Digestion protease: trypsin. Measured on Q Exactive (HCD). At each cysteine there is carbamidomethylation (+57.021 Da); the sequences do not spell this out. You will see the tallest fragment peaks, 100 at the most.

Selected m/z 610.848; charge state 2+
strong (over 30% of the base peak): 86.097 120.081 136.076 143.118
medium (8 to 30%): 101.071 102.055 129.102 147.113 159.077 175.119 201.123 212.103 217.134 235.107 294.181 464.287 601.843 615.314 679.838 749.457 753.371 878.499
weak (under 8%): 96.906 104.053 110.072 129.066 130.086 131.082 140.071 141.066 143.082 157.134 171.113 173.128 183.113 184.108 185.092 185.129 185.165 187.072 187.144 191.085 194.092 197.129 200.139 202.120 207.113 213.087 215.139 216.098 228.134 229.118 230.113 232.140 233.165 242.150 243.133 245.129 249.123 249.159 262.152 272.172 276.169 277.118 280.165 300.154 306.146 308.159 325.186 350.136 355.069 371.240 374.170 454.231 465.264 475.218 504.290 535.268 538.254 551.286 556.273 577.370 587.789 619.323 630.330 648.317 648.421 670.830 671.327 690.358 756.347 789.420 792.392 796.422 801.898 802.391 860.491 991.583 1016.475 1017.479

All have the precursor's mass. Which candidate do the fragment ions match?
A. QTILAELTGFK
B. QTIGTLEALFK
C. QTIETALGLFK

QTIETALGLFK, labeled C. b and y ions with a match: 5 for A, 5 for B and 8 for C.

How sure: very high
Fragment matches: imm. L/I 86.097; a1 101.071; imm. E 102.055; imm. F 120.081; y1-H2O 129.102; y1-NH3 130.086; y1 147.113; a2 202.120; b2-H2O 212.103; b2-NH3 213.087; b2 230.113; internal-ALG 242.150; y2-H2O 276.169; y2 294.181; b3-H2O 325.186; b4-H2O 454.231; y4 464.287; y5 577.370; p-H2O++ 601.843; y7 749.457; b8-H2O 796.422; y8-H2O 860.491; y8 878.499; y9 991.583